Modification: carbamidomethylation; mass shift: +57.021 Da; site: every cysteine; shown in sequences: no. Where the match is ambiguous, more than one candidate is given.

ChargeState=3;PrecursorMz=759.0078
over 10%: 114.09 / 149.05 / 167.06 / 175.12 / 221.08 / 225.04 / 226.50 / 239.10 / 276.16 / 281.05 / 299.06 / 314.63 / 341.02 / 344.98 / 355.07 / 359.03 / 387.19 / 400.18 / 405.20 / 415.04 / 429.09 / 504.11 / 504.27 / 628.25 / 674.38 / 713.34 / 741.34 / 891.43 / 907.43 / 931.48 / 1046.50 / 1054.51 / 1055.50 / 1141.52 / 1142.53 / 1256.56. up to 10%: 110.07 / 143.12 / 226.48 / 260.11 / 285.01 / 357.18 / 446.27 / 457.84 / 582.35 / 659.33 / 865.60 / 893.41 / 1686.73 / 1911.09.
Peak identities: 276.16: y2, 405.20: y3, 504.27: y4, 674.38: y6, 931.48: y8, 1046.50: y9, 628.25: b5, 314.63: b5++, 741.34: b6, 387.19: y3-H2O, 1142.53: y10-H2O, 713.34: a6, 110.07: imm H
Candidates:
- HTNM[Oxidation]QISTADNDEQGIVEEK (fairly high)
Molecular formula: C91H147N27O39S; Precursor mass error: -2.4 ppm; Cleavages seen: 8 of 19; Source protein: Protein DIA2 (DIA2, Q08496); Residues whose order the peaks leave open: H1-Q5, S7-N11, E13-Q14, G15-I16, E19-K20

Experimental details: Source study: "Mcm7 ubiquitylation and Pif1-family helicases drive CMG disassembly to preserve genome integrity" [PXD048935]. Taxonomy: Saccharomyces cerevisiae. The study asks which proteins partner with the F-box protein Dia2 of the SCF-Dia2 ubiquitin ligase in budding yeast, and which partners depend on the Dia2 TPR domain. Protein A-tagged Dia2 or Dia2∆TPR was immunoprecipitated from S-phase cell extracts. Controls were TAP tag alone and TAP-tagged Sld5 of the CMG helicase. Conditions of this sample: strain: W303 background; material: cell extract immunoprecipitate; time: mid S-phase; extract: IgG immunoprecipitation, gel lane cut into 40 slices. Digest: trypsin. Mass spectrometer used: Orbitrap Exploris 480.